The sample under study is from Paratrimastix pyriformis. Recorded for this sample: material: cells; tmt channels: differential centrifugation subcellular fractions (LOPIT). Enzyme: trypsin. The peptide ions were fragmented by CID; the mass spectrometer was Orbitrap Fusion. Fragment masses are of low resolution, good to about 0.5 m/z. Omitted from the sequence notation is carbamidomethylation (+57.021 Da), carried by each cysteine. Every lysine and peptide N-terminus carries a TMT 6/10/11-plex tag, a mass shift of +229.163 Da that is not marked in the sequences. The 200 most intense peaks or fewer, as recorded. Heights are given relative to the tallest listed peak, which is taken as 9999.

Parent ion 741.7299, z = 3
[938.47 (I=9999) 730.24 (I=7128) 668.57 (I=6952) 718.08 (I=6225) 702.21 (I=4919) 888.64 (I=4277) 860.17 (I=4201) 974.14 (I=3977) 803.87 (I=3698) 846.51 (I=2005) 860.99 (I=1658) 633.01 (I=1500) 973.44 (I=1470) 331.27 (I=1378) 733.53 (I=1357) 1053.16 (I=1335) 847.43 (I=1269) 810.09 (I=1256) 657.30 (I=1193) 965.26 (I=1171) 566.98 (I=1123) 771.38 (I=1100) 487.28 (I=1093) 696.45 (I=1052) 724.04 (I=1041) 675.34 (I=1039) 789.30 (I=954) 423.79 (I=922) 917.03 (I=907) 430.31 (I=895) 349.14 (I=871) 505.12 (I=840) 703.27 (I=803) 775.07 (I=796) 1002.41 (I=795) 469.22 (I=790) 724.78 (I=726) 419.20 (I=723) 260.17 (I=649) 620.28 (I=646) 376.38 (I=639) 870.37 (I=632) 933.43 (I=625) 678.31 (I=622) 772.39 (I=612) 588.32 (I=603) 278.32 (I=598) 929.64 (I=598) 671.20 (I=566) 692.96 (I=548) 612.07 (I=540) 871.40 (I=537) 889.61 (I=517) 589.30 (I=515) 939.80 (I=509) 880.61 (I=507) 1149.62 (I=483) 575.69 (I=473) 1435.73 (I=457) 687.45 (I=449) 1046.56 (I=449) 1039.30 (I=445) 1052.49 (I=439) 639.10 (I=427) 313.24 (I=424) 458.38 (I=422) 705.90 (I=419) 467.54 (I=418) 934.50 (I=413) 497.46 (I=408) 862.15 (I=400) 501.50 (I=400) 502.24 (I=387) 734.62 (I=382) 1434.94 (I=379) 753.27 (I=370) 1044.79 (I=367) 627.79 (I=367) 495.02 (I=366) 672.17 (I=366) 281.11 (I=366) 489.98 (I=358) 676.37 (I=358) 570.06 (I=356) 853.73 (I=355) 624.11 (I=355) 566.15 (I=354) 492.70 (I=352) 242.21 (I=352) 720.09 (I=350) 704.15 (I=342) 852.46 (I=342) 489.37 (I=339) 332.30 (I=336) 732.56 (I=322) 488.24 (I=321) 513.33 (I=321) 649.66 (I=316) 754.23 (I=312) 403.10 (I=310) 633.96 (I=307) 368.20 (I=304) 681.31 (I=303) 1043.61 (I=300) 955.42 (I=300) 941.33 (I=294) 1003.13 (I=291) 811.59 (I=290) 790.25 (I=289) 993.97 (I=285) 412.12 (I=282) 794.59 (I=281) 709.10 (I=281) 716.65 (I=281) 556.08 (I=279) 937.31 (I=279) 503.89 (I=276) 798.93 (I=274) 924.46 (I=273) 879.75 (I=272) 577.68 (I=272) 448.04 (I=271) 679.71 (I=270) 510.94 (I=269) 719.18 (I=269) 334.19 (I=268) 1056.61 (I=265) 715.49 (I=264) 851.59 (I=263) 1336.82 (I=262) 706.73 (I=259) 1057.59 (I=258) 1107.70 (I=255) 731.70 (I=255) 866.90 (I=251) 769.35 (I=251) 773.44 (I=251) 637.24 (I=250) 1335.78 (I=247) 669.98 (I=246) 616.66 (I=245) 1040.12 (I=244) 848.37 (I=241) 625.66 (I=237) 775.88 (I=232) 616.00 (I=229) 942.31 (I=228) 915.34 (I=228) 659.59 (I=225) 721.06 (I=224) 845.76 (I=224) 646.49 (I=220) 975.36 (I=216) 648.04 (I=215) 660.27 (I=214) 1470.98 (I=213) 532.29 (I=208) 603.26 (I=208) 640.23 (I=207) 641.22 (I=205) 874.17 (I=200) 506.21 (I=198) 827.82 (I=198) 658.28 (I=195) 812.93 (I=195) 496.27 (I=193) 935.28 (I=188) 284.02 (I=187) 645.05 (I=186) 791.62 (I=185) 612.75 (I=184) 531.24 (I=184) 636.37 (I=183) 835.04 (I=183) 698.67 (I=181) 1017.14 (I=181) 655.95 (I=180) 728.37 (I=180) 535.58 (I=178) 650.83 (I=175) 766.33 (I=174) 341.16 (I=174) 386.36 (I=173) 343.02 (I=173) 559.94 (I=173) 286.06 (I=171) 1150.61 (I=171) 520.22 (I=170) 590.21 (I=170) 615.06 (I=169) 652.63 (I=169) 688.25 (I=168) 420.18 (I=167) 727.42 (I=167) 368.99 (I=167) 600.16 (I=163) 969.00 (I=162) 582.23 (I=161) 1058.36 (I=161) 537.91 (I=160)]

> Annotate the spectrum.
ion	m/z
y4-H2O	331.27
y4	349.14
b5²⁺	423.79
y5-H2O	430.31
y6-H2O	487.28
y6-H2O 13C	488.24
y6	505.12
y6 13C	506.21
b9²⁺	633.01
y8-H2O	657.30
y8-H2O 13C	658.28
b10²⁺	668.57
y8	675.34
y8 13C	676.37
b11²⁺	718.08
b4	733.53
b4 13C	734.62
y9-H2O	771.38
y9-H2O 13C	772.39
y9	789.30
y9 13C	790.25
b13²⁺	803.87
b5	846.51
b5 13C	847.43
b14²⁺	860.17
y10 or b15²⁺	888.64
b16²⁺	938.47
b17²⁺	973.44
b8	1149.62
b8 13C	1150.61
b10	1335.78
b11	1434.94

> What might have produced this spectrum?
  LNYLLSSEDAVNGLGVAGTT [99%]

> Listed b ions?
b4, b5, b8, b9, b10, b11, b13, b14, b16 and b17.